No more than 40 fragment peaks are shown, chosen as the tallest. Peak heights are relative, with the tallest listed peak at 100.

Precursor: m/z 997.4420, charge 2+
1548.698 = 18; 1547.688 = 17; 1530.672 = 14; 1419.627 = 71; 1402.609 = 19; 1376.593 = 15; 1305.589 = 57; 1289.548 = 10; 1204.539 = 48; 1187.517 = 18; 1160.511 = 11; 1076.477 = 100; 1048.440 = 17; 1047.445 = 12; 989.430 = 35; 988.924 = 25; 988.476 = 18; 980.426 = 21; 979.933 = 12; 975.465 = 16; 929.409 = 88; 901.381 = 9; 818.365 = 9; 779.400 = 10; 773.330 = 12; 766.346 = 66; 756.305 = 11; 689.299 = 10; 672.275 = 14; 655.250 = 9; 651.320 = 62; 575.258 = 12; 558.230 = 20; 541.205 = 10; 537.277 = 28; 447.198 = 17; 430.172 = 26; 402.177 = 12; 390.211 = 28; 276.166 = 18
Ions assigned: 1076.477: y8 | 929.409: y7 | 1419.627: y11 | 766.346: y6 | 651.320: y5 | 1305.589: y10 | 1204.539: y9 | 989.430: precursor-NH3 2+ isotope | 390.211: y3 | 537.277: y4 | 430.172: b5-NH3 | 988.924: precursor-NH3 2+ | 558.230: b6-NH3 | 1402.609: y11-NH3 | 276.166: y2 | 1187.517: y9-NH3 | 1548.698: y12 isotope | 447.198: b5 | 1048.440: b10-NH3 | 1547.688: y12 | 672.275: b7-NH3 | 1530.672: y12-NH3 | 575.258: b6 | 689.299: b7 | 901.381: b9-NH3
Peptide matches: {"FGAGNQNTQFYDNFNTR": 0.99}
Error: -1.0 ppm
Matched intensity: 82%

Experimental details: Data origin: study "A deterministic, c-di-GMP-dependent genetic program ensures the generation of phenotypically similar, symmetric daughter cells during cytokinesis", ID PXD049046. Source organism: Myxococcus xanthus. Proteins were subjected to digestion with trypsin. For these measurements the instrument was Orbitrap Exploris 480 and fragmentation was done by HCD.